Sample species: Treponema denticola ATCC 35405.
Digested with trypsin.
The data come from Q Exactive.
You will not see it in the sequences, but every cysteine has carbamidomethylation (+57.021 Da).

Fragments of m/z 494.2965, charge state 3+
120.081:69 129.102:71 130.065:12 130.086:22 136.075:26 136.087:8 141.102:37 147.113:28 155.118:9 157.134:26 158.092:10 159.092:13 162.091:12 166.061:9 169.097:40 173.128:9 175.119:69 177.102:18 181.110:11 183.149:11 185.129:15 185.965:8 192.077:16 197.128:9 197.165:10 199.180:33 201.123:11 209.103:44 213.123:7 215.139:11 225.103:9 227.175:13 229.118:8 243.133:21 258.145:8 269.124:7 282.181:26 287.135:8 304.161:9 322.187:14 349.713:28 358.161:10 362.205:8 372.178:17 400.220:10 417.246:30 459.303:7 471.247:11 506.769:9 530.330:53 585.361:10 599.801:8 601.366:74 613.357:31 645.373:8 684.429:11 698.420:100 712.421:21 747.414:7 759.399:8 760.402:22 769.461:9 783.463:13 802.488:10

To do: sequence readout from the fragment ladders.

For precursor m/z 494.2965 and charge 3+: neutral mass 1479.868 Da.

Starting from water plus a proton (19.018), the y series reads from the C-terminus:
y1 175.119: +156.101 = R
y2 304.161: +129.042 = E
y3 417.246: +113.085 = L/I
y4 530.330: +113.084 = L/I
y5 601.366: +71.036 = A
y6 698.420: +97.054 = P
y7 769.461: +71.041 = A
From the last y ion to the whole peptide (MH+): 711.41 = an unassigned stretch

With a proton (1.007) as the starting point, the b ladder from the N-terminus reads:
b(n) 613.357: +612.350 = an unassigned stretch
b(n) 712.421: +99.064 = V
b(n) 783.463: +71.042 = A

Together the steps give (612.350 Da)VAPALLER, with each open stretch written as its mass. L stands for leucine or isoleucine, which have the same mass.

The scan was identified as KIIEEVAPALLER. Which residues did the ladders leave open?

612.350 = KIIEE (calculated 612.348)
Calculated mass 1479.866 Da; observed 1479.868 Da.

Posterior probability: 99%
Ion assignments: 158.092 [y1-NH3]; 175.119 [y1]; 282.181 [int. PAL]; 287.135 [y2-NH3]; 304.161 [y2]; 349.713 [y6 2+]; 358.161 [int. EEV]; 372.178 [int. IEE]; 400.220 [y3-NH3]; 417.246 [y3]; 471.247 [int. IEEV]; 530.330 [y4]; 585.361 [a5]; 601.366 [y5]; 613.357 [b5]; 645.373 [b12-NH3 2+]; 684.429 [a6]; 698.420 [y6]; 712.421 [b6]; 769.461 [y7]; 783.463 [b7]